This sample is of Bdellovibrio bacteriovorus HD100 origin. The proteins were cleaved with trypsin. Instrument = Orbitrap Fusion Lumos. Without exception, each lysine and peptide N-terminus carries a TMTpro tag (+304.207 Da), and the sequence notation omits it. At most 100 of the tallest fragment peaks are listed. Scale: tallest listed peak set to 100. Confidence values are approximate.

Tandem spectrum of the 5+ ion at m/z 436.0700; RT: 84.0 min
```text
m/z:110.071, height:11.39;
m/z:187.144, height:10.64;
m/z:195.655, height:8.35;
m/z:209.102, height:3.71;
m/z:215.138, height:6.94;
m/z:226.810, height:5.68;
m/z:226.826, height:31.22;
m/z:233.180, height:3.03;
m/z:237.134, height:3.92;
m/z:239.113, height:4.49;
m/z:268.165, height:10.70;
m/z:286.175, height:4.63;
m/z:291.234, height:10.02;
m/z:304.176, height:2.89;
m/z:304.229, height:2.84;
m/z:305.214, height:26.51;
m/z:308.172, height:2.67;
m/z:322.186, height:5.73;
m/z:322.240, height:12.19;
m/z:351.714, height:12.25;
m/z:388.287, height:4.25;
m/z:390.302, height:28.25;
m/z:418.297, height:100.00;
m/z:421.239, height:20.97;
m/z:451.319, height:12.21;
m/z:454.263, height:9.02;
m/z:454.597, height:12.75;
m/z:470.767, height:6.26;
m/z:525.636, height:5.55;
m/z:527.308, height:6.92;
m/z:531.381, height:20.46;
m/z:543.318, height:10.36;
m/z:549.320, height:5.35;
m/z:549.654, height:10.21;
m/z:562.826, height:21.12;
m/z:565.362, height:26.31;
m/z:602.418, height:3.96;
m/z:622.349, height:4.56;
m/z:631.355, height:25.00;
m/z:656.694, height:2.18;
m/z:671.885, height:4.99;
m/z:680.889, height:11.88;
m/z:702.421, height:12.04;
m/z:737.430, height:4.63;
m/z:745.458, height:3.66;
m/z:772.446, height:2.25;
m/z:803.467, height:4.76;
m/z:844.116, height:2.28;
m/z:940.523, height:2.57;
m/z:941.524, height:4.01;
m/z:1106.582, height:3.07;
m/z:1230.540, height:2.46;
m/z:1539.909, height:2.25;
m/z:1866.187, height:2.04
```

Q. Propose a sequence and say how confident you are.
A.
- ILATLVHALHTHNK: 0.99

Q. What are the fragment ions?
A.
- y1, 451.32
- y2, 565.36
- y3, 702.42
- y3++, 351.71
- y4, 803.47
- y5, 940.52
- y5++, 470.77
- y6++, 527.31
- y7++, 562.83
- y8++, 631.36
- y8+++, 421.24
- y9++, 680.89
- y9+++, 454.26
- y10++, 737.43
- y11+++, 525.64
- y12+++, 549.32
- b1, 418.30
- b2, 531.38
- b3, 602.42
- y8-H2O++, 622.35
- y9-H2O++, 671.89
- a1, 390.30
- internal TL-CO, 187.14
- internal HA, 209.10
- internal TL, 215.14
- internal VH, 237.13
- internal HT, 239.11
- internal LAT-H2O, 268.17
- internal LAT, 286.18
- internal VHA, 308.17
- internal HAL, 322.19
- imm(H), 110.07
- tag ion, 305.21
- y9+++ isotope, 454.60
- y12+++ isotope, 549.65